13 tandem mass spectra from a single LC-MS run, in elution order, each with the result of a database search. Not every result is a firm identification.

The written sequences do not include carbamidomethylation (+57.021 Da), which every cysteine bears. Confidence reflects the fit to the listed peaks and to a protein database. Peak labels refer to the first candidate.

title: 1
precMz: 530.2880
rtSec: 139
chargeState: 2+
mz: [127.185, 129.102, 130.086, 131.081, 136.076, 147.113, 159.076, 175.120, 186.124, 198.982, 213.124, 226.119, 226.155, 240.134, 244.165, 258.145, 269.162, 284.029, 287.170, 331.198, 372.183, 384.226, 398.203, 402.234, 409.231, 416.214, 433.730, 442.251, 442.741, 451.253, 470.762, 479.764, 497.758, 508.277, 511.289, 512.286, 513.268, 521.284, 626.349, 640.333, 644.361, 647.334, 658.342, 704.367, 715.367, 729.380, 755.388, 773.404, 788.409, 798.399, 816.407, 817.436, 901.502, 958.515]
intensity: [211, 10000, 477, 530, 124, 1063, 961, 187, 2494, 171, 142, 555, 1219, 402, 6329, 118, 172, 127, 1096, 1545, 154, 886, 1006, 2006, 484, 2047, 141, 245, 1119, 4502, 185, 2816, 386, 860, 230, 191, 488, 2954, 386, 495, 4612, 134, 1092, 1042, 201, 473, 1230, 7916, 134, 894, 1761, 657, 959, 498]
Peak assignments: nothing assigned
What it could be: unknown

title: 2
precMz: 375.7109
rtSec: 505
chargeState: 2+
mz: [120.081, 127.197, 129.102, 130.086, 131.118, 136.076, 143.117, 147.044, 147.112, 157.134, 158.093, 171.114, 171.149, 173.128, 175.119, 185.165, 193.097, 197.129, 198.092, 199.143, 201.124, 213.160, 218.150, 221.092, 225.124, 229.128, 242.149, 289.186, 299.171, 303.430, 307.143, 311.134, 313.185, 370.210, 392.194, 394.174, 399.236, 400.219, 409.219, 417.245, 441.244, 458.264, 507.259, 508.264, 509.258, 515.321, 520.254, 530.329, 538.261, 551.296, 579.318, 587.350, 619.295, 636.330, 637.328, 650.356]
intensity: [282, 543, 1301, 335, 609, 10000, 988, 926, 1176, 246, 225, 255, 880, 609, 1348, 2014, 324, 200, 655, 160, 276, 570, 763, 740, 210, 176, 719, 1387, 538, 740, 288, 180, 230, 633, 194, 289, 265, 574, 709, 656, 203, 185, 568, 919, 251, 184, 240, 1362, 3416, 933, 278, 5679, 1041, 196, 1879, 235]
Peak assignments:
| m/z | ion |
|---|---|
| 147.112 | y1 |
| 218.150 | y2 |
| 289.186 | y3 |
| 417.245 | y4 |
| 530.329 | y5 |
| 587.350 | y6 |
| 221.092 | b2 |
| 129.102 | y1-18 |
| 130.086 | y1-17 |
| 201.124 | y2-17 |
| 399.236 | y4-18 |
| 400.219 | y4-17 |
| 193.097 | a2 |
| 143.117 | GL-28 internal |
| 171.114 | GL internal |
| 242.149 | LQ internal |
| 299.171 | GLQ internal |
| 313.185 | LQA internal |
| 370.210 | GLQA internal |
| 136.076 | imm. Y |
What it could be: {"YGLQAAK": "secure"}
Theoretical neutral mass: 749.4072 Da | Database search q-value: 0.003 | Taxon: Stylophora pistillata | Residues whose order the peaks leave open: none

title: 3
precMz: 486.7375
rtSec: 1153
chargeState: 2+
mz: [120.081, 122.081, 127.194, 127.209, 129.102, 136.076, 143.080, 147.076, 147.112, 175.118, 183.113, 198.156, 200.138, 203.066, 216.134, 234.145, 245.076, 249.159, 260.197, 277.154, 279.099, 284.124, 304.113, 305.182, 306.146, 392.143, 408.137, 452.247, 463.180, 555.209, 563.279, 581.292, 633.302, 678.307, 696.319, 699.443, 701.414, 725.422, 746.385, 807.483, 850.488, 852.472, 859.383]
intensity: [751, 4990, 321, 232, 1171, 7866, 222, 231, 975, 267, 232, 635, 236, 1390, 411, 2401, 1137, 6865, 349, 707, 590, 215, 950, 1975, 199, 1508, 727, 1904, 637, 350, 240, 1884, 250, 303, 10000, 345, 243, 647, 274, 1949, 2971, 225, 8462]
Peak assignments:
| m/z | ion |
|---|---|
| 147.112 | y1 |
| 234.145 | y2 |
| 305.182 | y3 |
| 452.247 | y4 |
| 581.292 | y5 |
| 696.319 | y6 |
| 859.383 | y7 |
| 277.154 | b2 |
| 129.102 | y1-18 |
| 216.134 | y2-18 |
| 563.279 | y5-18 |
| 678.307 | y6-18 |
| 249.159 | a2 |
| 245.076 | DE internal |
| 279.099 | YD internal |
| 306.146 | FAS internal |
| 392.143 | DEF internal |
| 408.137 | YDE internal |
| 463.180 | DEFA internal |
| 555.209 | YDEF internal |
| 120.081 | imm. F |
| 136.076 | imm. Y |
What it could be: {"IYDEFASK": "secure"}
Theoretical neutral mass: 971.4600 Da | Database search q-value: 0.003 | Taxon: Stylophora pistillata | Residues whose order the peaks leave open: none

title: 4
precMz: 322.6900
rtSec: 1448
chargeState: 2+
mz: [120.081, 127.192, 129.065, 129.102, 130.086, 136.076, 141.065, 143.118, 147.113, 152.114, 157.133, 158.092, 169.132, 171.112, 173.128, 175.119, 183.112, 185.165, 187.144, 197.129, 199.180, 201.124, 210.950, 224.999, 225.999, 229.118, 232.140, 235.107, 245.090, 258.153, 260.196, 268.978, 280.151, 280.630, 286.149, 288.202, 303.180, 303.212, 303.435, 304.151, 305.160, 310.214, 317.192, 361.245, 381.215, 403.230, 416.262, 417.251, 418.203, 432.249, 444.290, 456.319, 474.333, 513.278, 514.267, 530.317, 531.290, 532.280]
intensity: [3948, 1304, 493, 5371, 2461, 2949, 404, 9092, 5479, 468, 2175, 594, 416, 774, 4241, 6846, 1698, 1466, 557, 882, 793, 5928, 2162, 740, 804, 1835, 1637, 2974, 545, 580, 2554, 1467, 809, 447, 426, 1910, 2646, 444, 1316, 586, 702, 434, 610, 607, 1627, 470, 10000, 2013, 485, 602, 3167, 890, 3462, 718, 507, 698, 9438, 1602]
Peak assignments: nothing assigned
What it could be: unknown

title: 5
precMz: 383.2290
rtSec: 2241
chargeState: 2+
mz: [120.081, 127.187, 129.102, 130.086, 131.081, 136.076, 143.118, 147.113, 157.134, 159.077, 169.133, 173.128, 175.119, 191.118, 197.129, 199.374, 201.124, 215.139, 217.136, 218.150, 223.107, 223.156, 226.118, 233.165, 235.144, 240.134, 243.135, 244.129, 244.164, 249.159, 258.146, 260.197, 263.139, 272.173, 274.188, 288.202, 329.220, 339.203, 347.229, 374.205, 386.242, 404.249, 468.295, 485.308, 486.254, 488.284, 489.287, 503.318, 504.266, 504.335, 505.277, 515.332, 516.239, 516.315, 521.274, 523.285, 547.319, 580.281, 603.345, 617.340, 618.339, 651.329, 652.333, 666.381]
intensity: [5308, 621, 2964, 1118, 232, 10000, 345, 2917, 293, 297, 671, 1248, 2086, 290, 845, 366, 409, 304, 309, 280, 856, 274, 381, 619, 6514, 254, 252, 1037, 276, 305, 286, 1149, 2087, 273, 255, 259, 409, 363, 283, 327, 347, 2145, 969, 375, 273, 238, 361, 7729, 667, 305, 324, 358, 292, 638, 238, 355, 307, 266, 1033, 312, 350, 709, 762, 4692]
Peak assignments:
| m/z | ion |
|---|---|
| 147.113 | y1 |
| 260.197 | y2 |
| 347.229 | y3 |
| 404.249 | y4 |
| 503.318 | y5 |
| 666.381 | y6 |
| 263.139 | b2 |
| 129.102 | y1-18 |
| 130.086 | y1-17 |
| 329.220 | y3-18 |
| 386.242 | y4-18 |
| 485.308 | y5-18 |
| 235.144 | a2 |
| 173.128 | SL-28 internal |
| 201.124 | SL internal |
| 226.118 | VGS-18 internal |
| 240.134 | GSL-18 internal |
| 244.129 | VGS internal |
| 258.146 | GSL internal |
| 136.076 | imm. Y |
What it could be: {"VYVGSLK": "probable"}
Theoretical neutral mass: 764.4432 Da | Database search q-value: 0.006 | Taxon: Stylophora pistillata | Residues whose order the peaks leave open: none

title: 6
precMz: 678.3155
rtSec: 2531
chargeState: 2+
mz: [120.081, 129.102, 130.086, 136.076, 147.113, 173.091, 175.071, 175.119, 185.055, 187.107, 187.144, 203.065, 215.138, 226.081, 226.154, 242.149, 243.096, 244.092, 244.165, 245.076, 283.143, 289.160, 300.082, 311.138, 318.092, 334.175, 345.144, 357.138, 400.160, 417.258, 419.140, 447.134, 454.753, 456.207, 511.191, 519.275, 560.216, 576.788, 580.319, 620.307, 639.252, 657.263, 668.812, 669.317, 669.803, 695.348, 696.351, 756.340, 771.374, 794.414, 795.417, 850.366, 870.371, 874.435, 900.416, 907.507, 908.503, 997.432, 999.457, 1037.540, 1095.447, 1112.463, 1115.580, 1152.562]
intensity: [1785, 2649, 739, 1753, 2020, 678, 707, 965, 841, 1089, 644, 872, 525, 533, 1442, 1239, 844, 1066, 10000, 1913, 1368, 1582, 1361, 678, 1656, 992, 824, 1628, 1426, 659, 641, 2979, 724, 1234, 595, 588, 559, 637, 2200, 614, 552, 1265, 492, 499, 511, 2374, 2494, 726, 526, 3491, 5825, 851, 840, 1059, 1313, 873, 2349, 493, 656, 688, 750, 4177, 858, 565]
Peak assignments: nothing assigned
What it could be: no peptide assigned

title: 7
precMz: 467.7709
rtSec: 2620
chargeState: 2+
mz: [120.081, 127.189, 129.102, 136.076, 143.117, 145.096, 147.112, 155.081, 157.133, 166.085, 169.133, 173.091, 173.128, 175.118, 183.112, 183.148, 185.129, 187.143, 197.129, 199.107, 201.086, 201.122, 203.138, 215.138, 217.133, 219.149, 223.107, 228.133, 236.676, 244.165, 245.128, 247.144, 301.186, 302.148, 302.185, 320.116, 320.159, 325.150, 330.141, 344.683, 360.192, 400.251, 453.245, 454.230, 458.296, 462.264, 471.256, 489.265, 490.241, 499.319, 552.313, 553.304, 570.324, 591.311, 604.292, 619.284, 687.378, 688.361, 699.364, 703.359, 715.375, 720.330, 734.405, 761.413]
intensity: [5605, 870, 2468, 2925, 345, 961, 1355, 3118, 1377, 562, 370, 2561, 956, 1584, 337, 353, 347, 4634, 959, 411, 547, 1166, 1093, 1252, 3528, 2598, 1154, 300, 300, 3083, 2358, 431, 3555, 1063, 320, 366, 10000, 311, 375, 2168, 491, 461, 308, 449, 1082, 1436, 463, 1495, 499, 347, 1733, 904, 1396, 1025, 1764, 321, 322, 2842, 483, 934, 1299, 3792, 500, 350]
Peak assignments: nothing assigned
What it could be: no confident match

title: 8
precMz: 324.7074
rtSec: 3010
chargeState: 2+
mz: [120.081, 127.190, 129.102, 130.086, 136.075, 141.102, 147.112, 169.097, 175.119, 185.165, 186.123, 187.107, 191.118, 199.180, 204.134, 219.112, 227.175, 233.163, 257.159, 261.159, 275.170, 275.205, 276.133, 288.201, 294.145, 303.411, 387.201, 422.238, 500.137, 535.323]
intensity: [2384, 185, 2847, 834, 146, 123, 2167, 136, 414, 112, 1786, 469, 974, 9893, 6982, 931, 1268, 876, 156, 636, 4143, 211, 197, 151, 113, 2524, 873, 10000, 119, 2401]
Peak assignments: nothing assigned
What it could be: unassigned

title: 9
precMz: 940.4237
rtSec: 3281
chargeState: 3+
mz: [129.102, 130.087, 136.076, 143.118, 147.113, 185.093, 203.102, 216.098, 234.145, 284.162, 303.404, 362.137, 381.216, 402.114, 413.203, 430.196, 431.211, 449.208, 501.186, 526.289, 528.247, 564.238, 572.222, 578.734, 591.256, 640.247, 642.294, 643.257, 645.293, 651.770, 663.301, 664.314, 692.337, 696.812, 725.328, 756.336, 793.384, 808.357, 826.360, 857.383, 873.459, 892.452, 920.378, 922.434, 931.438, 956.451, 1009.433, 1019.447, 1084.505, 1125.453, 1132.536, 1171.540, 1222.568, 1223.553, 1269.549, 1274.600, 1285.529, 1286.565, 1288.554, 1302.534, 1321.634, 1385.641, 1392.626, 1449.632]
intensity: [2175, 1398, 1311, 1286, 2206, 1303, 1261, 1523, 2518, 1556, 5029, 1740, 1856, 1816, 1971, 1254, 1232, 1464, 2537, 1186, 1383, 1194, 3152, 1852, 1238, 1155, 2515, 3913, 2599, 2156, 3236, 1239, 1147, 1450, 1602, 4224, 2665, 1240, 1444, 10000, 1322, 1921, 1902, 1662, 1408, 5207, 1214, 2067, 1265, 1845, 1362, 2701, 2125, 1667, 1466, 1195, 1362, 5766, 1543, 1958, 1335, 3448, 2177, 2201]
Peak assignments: nothing assigned
What it could be: no peptide assigned

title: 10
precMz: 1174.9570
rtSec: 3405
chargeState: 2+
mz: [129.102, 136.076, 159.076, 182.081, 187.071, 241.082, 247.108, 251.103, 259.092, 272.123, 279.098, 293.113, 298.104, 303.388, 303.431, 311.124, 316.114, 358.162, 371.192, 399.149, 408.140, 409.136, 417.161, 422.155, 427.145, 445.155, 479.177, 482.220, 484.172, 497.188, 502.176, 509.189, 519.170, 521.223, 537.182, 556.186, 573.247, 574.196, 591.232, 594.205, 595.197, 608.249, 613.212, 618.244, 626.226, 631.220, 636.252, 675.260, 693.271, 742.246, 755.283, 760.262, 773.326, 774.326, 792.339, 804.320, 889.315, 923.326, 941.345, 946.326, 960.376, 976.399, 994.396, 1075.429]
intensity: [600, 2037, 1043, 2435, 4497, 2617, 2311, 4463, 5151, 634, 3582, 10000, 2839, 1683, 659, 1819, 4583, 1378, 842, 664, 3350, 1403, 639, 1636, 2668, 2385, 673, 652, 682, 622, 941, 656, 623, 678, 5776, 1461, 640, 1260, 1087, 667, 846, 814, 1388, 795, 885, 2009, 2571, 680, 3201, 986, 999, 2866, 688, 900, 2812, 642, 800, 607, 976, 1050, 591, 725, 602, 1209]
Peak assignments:
| m/z | ion |
|---|---|
| 182.081 | y1 |
| 311.124 | y2 |
| 497.188 | y4 |
| 626.226 | y5 |
| 941.345 | y8 |
| 279.098 | b2 |
| 408.140 | b3 |
| 537.182 | b4 |
| 636.252 | b5 |
| 693.271 | b6 |
| 792.339 | b7 |
| 994.396 | b9 |
| 293.113 | y2-18 |
| 422.155 | y3-18 |
| 479.177 | y4-18 |
| 923.326 | y8-18 |
| 519.170 | b4-18 |
| 618.244 | b5-18 |
| 675.260 | b6-18 |
| 774.326 | b7-18 |
| 976.399 | b9-18 |
| 251.103 | a2 |
| 509.189 | a4 |
| 159.076 | DA-28 internal |
| 187.071 | DA internal |
| 241.082 | EE-18 internal |
| 259.092 | EE internal |
| 272.123 | GVD internal |
| 298.104 | DAE-18 internal |
| 316.114 | DAE internal |
| 358.162 | EEV internal |
| 371.192 | VGVD internal |
| 417.161 | DSVD internal |
| 445.155 | EGEE internal |
| 521.223 | YEEV internal |
| 136.076 | imm. Y |
What it could be: {"DYEEVGVDSVDAEGEEEGEEY": "secure"}
Theoretical neutral mass: 2347.8976 Da | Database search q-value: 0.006 | Residues whose order the peaks leave open: D1-Y2, D8-S9, V10-E13, G14-E16, G18-E19

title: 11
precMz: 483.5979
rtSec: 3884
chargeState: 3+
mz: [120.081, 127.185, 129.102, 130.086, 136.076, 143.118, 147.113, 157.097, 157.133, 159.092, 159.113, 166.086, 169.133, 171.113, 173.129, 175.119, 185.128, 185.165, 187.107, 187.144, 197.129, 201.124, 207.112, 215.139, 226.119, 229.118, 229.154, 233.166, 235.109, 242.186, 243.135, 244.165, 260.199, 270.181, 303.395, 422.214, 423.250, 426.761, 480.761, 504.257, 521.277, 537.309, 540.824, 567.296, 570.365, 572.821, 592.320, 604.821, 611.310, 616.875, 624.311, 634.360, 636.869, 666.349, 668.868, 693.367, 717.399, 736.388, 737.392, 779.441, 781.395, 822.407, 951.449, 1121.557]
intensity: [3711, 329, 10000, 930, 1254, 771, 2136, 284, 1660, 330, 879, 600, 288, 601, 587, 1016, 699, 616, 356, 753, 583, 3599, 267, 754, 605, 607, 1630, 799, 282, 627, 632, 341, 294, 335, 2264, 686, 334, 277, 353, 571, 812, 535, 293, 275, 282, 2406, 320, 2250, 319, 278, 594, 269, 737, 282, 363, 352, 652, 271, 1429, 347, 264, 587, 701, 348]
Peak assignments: nothing assigned
What it could be: unidentified

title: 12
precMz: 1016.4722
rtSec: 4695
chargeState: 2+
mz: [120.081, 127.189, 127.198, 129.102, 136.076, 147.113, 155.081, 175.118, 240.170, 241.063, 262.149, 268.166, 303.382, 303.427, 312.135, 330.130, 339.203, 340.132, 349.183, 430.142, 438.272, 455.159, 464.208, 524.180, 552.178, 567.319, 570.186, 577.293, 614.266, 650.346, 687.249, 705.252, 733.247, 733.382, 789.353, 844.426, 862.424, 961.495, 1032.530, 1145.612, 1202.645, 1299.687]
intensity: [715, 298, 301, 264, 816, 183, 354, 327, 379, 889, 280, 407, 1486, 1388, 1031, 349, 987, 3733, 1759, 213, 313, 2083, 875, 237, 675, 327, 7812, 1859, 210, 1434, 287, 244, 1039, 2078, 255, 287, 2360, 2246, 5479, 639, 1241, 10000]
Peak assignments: nothing assigned
What it could be: no peptide assigned

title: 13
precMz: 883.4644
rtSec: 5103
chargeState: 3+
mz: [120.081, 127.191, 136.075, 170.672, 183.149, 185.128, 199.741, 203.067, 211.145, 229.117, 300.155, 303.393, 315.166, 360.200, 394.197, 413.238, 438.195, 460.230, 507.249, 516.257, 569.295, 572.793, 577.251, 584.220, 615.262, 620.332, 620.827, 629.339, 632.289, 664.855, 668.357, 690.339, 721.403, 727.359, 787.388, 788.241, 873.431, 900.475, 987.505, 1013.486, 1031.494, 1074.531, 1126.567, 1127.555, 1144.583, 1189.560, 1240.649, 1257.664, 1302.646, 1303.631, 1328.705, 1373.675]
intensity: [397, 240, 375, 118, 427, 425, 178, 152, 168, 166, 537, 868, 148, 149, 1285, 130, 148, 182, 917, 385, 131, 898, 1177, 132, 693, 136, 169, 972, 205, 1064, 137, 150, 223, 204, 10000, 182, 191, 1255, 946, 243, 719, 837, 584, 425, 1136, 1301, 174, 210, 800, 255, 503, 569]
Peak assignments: nothing assigned
What it could be: unknown

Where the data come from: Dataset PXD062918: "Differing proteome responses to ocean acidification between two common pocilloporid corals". The sample derives from Stylophora pistillata. enzyme=trypsin. The peptide ions were fragmented by HCD.